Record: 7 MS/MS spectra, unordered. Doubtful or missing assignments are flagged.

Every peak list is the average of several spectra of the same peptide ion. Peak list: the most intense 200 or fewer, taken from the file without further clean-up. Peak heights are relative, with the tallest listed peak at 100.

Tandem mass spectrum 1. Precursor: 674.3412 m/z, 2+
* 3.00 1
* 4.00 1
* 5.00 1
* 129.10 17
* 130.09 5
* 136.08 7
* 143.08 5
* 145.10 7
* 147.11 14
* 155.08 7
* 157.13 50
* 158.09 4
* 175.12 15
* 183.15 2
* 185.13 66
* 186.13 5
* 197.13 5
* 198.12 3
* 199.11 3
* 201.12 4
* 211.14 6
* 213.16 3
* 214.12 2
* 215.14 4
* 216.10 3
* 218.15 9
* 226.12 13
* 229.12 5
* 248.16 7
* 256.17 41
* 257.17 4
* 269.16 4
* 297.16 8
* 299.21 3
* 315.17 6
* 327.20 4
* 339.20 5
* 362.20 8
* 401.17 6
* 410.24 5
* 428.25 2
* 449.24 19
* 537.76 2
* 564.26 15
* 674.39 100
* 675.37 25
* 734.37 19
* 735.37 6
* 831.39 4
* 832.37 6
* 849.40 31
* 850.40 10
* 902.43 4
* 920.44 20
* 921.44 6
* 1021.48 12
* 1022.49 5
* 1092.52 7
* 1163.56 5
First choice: ALAATAN[Deamidated]GIDSNTK - 99%
Molecular formula: C55H94N16O23; Intensity explained: 65%; Bond coverage: 11 of 13; Protein match: Long-chain fatty acid transport protein (fadL, P10384)
Annotated peaks: y1-H2O = 129.10; y1-NH3 = 130.09; internal-AA = 143.08; y1 = 147.11; a2 = 157.13; b2 = 185.13; b2 iso1 = 186.13; internal-ID-CO = 201.12; internal-NT = 216.10; internal-ID = 229.12; y2 = 248.16; b3 = 256.17; b3 iso1 = 257.17; a4 = 299.21; internal-AATA = 315.17; b4 = 327.20; y3 = 362.20; internal-N[Deamidated]GID = 401.17; b5-H2O = 410.24; b5 = 428.25; y4 = 449.24; y11-H2O++ = 537.76; y5 = 564.26; y7 = 734.37; y7 iso1 = 735.37; y8-H2O = 831.39; y8-NH3 = 832.37; y8 = 849.40; y8 iso1 = 850.40; y9-H2O = 902.43; y9 = 920.44; y9 iso1 = 921.44; y10 = 1021.48; y10 iso1 = 1022.49; y11 = 1092.52; y12 = 1163.56

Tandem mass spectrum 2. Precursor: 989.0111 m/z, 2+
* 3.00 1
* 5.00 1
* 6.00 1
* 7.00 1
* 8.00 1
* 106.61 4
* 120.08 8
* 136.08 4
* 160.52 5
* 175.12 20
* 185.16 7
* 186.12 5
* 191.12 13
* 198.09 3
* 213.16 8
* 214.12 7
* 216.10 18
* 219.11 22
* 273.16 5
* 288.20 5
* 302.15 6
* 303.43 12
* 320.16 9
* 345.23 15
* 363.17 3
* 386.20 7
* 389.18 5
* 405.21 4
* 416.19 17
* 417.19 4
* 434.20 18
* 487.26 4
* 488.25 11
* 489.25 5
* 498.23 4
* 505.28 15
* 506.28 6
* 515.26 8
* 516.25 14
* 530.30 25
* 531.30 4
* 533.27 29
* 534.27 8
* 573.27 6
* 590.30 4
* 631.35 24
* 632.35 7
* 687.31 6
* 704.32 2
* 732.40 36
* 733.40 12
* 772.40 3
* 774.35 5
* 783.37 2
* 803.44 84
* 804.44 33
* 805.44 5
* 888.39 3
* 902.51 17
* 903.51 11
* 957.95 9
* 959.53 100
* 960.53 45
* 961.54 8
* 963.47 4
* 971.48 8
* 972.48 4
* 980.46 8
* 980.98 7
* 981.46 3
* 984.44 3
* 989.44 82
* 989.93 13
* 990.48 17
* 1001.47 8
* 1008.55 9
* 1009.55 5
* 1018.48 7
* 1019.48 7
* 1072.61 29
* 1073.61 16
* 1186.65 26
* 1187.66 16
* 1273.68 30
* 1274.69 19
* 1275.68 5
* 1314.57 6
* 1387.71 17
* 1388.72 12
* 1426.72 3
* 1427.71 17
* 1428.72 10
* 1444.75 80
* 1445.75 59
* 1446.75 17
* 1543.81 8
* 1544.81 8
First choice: AFTNVGNSNLGVATTGQGIR - 99%
Molecular formula: C83H137N27O29; Intensity explained: 80%; Bond coverage: 17 of 19
Annotated peaks: imm(F) = 120.08; y1 = 175.12; internal-NV-CO = 186.12; a2 = 191.12; internal-TN-H2O = 198.09; internal-NV = 214.12; internal-TN = 216.10; b2 = 219.11; y2 = 288.20; b3-H2O = 302.15; b3 = 320.16; y3 = 345.23; internal-FTN = 363.17; b4-H2O = 416.19; b4 = 434.20; a5 = 505.28; a5 iso1 = 506.28; b5-H2O = 515.26; b5-NH3 = 516.25; y5 = 530.30; y5 iso1 = 531.30; b5 = 533.27; b5 iso1 = 534.27; b6-NH3 = 573.27; b6 = 590.30; y6 = 631.35; y6 iso1 = 632.35; b7-NH3 = 687.31; y7 = 732.40; y7 iso1 = 733.40; y16++ = 772.40; b8-NH3 = 774.35; y8 = 803.44; y8 iso1 = 804.44; y8 iso2 = 805.44; b9-NH3 = 888.39; y9 = 902.51; y9 iso1 = 903.51; y10 = 959.53; y10 iso1 = 960.53; y10 iso2 = 961.54; b10-NH3 = 1001.47; b10 = 1018.48; b10 iso1 = 1019.48; y11 = 1072.61; y11 iso1 = 1073.61; y12 = 1186.65; y12 iso1 = 1187.66; y13 = 1273.68; y13 iso1 = 1274.69; y13 iso2 = 1275.68; y14 = 1387.71; y14 iso1 = 1388.72; y15-NH3 = 1427.71; y15-NH3 iso1 = 1428.72; y15 = 1444.75; y15 iso1 = 1445.75; y15 iso2 = 1446.75; y16 = 1543.81; y16 iso1 = 1544.81

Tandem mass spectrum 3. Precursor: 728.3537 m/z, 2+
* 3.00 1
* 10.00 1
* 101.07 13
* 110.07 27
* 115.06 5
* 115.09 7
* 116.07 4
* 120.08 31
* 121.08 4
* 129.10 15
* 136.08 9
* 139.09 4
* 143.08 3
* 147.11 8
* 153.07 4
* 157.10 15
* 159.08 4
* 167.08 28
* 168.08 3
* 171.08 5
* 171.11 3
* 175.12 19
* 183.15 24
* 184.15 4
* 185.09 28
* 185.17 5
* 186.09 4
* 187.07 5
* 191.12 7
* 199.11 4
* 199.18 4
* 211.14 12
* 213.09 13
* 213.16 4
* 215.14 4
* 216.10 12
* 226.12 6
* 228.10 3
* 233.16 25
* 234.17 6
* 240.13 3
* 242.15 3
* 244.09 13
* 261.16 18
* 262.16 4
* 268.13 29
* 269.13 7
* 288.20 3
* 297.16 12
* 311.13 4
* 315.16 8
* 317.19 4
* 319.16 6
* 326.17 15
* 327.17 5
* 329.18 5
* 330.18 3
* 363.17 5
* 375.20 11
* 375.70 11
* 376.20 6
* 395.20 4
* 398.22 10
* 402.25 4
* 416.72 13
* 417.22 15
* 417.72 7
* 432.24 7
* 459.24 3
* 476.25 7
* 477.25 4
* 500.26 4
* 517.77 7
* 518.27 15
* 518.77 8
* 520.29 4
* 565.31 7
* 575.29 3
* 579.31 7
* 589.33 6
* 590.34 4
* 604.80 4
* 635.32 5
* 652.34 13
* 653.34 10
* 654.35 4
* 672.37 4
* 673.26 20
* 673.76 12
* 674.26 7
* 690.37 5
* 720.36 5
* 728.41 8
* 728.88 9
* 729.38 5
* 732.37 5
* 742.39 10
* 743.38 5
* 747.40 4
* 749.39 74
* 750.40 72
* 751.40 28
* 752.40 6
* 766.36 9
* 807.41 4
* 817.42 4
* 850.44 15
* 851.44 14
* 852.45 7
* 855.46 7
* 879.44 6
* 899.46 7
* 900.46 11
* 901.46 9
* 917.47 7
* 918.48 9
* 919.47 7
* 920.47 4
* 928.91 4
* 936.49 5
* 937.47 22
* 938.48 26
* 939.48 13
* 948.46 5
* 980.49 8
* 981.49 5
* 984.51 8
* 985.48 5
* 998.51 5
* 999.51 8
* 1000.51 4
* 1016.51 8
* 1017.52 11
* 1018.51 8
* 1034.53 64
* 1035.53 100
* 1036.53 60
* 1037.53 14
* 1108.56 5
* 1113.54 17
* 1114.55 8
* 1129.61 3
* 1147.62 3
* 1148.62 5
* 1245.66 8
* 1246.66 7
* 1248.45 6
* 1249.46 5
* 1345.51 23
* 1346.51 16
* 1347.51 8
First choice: ADGVEEIYFLGDK - 90%
Molecular formula: C66H98N14O23; Intensity explained: 10%; Bond coverage: 9 of 12
Annotated peaks: imm(F) = 120.08; imm(F) iso1 = 121.08; y1-H2O = 129.10; imm(Y) = 136.08; y1 = 147.11; a2 = 159.08; b2 = 187.07; a3 = 216.10; b3 = 244.09; y3 = 319.16; y4 = 432.24; y5 = 579.31; y11++ = 635.32; y7 = 855.46; y8 = 984.51; y9 = 1113.54; y9 iso1 = 1114.55

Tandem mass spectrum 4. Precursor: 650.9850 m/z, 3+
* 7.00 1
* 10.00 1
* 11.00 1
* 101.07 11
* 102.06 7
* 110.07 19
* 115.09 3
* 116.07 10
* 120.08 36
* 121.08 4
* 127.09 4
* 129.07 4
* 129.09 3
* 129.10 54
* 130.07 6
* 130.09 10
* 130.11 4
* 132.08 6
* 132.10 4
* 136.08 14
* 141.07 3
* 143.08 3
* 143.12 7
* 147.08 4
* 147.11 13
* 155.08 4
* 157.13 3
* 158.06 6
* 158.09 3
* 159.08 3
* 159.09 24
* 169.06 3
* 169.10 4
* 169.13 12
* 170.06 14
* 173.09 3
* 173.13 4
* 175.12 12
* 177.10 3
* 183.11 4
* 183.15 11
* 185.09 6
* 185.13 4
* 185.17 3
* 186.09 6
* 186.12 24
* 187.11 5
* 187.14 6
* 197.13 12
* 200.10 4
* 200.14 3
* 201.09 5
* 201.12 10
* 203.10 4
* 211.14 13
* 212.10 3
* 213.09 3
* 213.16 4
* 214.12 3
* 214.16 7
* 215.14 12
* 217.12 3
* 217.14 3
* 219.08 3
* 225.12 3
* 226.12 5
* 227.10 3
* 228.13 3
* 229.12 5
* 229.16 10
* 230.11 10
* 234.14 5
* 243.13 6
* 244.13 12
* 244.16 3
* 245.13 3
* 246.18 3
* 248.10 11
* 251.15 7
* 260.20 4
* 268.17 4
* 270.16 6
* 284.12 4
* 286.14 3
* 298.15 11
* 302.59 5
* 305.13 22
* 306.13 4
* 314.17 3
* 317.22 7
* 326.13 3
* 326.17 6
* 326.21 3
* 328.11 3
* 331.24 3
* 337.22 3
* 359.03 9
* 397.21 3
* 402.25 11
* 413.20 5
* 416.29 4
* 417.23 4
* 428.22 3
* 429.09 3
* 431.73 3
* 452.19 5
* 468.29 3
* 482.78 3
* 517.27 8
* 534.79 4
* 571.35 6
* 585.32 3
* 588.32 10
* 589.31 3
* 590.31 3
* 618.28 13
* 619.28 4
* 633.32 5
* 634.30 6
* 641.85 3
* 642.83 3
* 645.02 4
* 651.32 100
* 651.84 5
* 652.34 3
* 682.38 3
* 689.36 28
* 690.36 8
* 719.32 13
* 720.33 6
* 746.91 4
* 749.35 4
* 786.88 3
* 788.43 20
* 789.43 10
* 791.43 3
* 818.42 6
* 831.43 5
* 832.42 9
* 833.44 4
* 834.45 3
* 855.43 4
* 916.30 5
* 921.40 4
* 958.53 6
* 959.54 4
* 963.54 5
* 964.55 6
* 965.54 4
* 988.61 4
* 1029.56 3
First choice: AN[Deamidated]DTDYGLAAGIVTADLNR - 90%
Molecular formula: C82H131N23O32; Intensity explained: 14%; Bond coverage: 8 of 18; Protein match: Betaine aldehyde dehydrogenase (betB, P17445)
Annotated peaks: imm(Y) = 136.08; y1-NH3 = 158.09; a2 = 159.08; b2-H2O = 169.06; y1 = 175.12; y3 = 402.25; y4 = 517.27; y5 = 588.32; y5 iso1 = 589.31; y6 = 689.36; y6 iso1 = 690.36; y7 = 788.43; y7 iso1 = 789.43; y9 = 958.53; y9 iso1 = 959.54; y10 = 1029.56

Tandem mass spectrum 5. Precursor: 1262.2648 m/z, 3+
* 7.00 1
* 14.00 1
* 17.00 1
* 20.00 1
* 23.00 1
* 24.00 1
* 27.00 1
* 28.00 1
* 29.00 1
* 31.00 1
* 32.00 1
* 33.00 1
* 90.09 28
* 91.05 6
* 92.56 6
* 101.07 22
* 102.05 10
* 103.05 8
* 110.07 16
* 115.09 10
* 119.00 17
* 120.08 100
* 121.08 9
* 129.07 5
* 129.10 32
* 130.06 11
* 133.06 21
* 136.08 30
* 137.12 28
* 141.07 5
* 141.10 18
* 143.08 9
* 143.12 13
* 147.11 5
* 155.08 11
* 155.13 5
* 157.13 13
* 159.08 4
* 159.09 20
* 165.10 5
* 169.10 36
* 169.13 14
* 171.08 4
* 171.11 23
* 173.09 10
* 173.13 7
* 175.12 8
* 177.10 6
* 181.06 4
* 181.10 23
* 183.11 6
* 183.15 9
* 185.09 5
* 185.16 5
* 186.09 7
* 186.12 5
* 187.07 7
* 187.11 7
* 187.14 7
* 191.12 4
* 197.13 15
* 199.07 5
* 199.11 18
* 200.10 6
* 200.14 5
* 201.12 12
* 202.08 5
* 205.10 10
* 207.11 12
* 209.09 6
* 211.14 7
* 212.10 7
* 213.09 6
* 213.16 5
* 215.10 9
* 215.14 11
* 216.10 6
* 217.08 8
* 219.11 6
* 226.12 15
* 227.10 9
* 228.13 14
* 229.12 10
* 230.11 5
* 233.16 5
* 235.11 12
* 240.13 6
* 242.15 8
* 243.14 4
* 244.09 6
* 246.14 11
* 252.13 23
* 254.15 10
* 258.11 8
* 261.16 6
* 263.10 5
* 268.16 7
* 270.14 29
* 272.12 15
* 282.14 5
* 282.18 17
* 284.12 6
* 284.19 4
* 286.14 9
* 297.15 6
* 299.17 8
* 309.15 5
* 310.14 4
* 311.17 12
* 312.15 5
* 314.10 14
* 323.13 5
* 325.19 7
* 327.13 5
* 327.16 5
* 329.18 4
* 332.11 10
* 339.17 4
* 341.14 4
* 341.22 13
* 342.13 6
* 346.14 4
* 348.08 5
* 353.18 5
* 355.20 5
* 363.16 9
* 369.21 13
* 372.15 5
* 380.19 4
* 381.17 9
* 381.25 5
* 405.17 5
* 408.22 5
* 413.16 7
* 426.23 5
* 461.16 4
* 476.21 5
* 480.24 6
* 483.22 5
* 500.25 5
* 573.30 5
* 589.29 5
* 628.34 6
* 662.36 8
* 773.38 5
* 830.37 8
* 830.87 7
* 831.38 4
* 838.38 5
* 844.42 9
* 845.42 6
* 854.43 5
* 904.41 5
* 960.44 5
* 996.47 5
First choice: AADNKKPVNSWTCEDFLAVDESFQPTAVGFAEALN - 60%
Annotated peaks: imm(Q) = 101.07; imm(E) = 102.05; a2 = 115.09; imm(F) = 120.08; imm(F) iso1 = 121.08; y1 = 133.06; b2 = 143.08; imm(W) = 159.09; y2-H2O = 228.13; y2-NH3 = 229.12; a3 = 230.11; y2 = 246.14; b3 = 258.11; y3-H2O = 299.17; b4 = 372.15; b5-NH3 = 483.22; b5 = 500.25; b6 = 628.34; b15++ = 830.37; b15++ iso1 = 830.87; b15++ iso2 = 831.38; b17++ = 960.44

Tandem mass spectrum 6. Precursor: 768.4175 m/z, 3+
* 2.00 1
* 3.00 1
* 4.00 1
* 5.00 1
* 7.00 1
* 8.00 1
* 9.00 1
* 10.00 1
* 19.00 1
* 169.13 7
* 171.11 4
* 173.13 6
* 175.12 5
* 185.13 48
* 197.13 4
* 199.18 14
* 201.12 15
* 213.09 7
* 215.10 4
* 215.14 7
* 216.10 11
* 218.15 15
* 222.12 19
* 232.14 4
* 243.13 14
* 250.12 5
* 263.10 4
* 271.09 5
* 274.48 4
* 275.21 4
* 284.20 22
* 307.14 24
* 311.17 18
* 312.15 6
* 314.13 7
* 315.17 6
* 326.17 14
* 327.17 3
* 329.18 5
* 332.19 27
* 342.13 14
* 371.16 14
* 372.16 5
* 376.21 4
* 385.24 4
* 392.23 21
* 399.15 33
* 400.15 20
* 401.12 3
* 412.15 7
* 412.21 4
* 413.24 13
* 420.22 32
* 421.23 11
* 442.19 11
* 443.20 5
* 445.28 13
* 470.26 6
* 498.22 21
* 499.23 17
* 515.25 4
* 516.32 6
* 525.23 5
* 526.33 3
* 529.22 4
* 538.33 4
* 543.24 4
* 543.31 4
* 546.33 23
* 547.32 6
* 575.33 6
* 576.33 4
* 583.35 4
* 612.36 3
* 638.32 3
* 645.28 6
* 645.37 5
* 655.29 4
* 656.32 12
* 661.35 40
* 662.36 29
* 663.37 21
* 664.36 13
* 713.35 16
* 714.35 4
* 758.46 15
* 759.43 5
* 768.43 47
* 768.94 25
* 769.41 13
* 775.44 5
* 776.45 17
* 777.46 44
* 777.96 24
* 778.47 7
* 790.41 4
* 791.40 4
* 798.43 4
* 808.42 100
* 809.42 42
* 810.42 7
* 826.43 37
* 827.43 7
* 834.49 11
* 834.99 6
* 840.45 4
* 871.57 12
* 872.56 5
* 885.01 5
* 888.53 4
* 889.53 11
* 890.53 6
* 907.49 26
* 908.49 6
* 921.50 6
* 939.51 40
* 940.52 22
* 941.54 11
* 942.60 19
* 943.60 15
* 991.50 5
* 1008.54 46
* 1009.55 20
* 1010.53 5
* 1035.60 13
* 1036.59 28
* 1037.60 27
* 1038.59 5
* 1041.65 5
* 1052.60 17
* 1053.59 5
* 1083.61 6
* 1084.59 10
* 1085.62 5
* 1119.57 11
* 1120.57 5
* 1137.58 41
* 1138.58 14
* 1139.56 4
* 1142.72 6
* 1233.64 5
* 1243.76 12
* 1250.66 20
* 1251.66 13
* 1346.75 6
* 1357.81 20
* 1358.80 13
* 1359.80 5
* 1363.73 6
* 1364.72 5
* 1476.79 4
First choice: ALVEGGADLILIETVFDTLN[Deamidated]AK - 90%
Molecular formula: C104H171N23O35; Intensity explained: 25%; Bond coverage: 9 of 21; Protein match: Methionine synthase (metH, P13009)
Annotated peaks: b2 = 185.13; y2-NH3 = 201.12; y2 = 218.15; b3 = 284.20; y3-H2O = 315.17; a4 = 385.24; b4 = 413.24; b5 = 470.26; b8 = 713.35; b8 iso1 = 714.35; a9 = 798.43; b9-H2O = 808.42; b9-H2O iso1 = 809.42; b9-H2O iso2 = 810.42; b9 = 826.43; b9 iso1 = 827.43; b10-H2O = 921.50; b10 = 939.51; b10 iso1 = 940.52; y9-H2O = 991.50; y19++ = 1010.53; b11 = 1052.60; b11 iso1 = 1053.59; y11-H2O = 1233.64

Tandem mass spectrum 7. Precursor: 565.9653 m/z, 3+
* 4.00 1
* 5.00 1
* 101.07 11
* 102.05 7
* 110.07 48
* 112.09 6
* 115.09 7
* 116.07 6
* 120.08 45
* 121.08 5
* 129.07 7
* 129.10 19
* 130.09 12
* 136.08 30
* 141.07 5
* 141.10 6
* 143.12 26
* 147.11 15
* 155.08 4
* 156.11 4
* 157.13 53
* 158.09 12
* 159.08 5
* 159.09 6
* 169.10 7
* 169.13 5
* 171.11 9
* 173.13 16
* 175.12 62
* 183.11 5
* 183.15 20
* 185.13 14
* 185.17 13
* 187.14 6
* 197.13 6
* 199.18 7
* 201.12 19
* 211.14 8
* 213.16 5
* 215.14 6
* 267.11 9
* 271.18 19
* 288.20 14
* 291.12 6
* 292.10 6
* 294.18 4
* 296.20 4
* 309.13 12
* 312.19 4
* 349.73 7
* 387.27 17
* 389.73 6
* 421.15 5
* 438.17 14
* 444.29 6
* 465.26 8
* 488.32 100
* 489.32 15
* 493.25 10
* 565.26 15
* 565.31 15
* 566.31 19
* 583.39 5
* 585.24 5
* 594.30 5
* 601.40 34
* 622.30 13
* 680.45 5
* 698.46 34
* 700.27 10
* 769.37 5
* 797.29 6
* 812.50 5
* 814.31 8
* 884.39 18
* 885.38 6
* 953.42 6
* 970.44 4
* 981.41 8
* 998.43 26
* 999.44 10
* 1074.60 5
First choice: AIGNHEFDNPLTVLR - 99%
Molecular formula: C75H118N22O23; Intensity explained: 74%; Bond coverage: 10 of 14; Protein match: Protein UshA (ushA, P07024)
Annotated peaks: imm(E) = 102.05; imm(H) = 110.07; imm(R-NH3) = 112.09; imm(F) = 120.08; imm(F) iso1 = 121.08; internal-IG-CO = 143.12; a2 = 157.13; y1-NH3 = 158.09; internal-IG = 171.11; internal-TV-CO = 173.13; y1 = 175.12; internal-TV-H2O = 183.11; internal-PL-CO = 183.15; b2 = 185.13; internal-VL-CO = 185.17; internal-LT-CO = 187.14; internal-LT-H2O = 197.13; internal-TV = 201.12; internal-PL = 211.14; internal-VL = 213.16; internal-LT = 215.14; internal-HE = 267.11; y2-NH3 = 271.18; y2 = 288.20; internal-PLT-H2O = 294.18; internal-GNH = 309.13; internal-PLT = 312.19; y6++ = 349.73; y3 = 387.27; internal-GNHE = 438.17; a5 = 465.26; y4 = 488.32; y4 iso1 = 489.32; b5 = 493.25; y5-H2O = 583.39; a6 = 594.30; y5 = 601.40; b6 = 622.30; y6-H2O = 680.45; y6 = 698.46; y7 = 812.50; b8 = 884.39; b8 iso1 = 885.38; a9 = 970.44; b9-NH3 = 981.41; b9 = 998.43; b9 iso1 = 999.44; y9 = 1074.60

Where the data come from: The analysed material came from Escherichia coli. Fragmentation type: HCD.